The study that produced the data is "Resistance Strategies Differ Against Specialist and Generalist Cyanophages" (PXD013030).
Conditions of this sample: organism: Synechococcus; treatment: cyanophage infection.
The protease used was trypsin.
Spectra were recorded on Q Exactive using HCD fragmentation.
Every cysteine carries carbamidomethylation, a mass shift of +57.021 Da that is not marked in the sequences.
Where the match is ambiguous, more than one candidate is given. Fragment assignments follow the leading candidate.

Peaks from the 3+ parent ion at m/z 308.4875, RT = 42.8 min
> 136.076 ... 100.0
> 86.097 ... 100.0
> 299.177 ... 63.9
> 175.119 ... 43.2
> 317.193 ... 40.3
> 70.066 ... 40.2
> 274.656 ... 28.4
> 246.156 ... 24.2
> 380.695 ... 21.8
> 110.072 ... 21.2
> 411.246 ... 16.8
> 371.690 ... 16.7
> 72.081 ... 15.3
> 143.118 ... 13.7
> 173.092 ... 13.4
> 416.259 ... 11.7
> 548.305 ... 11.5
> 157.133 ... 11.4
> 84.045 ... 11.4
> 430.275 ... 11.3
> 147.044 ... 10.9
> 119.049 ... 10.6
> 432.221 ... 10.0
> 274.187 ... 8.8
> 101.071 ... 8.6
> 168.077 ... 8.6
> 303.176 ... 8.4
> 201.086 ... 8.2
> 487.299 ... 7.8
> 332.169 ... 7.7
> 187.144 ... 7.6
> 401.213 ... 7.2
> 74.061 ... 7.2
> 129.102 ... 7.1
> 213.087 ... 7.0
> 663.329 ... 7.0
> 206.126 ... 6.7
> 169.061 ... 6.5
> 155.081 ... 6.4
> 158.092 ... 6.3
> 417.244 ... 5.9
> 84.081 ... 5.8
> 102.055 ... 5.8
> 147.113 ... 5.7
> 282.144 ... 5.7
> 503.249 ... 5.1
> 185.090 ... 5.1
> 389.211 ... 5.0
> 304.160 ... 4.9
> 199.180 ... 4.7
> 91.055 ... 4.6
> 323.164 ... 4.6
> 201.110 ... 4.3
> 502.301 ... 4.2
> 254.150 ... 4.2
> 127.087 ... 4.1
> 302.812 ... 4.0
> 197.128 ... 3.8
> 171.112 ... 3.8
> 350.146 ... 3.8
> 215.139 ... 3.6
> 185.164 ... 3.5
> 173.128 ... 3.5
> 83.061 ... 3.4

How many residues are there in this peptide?
Residues: 7.

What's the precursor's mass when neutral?
922.441 Da, obtained as 3 × (m/z − 1.00728).

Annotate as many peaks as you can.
{"Y immonium": 136.076, "y_1": 175.119, "P immonium": 70.066, "y_4++": 274.656, "y_6++": 380.695, "H immonium": 110.072, "y_3": 411.246, "y_6-H2O++": 371.690, "V immonium": 72.081, "y_4": 548.305, "y_2": 274.187, "y_5++": 332.169, "internal PD": 213.087, "y_5": 663.329, "y_3++": 206.126, "y_1-NH3": 158.092, "internal PD-CO": 185.090, "y_5-H2O++": 323.164, "parent-NH3+++": 302.812, "internal PDH": 350.146}

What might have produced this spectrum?
YPDHHVR
Match confidence: very high

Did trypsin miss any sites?
No.

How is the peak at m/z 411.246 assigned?
m/z 411.246 = y_3; the last 3 residues (HVR), charge 1+.

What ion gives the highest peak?
At m/z 136.076: Y immonium, corresponding to the immonium ion of tyrosine.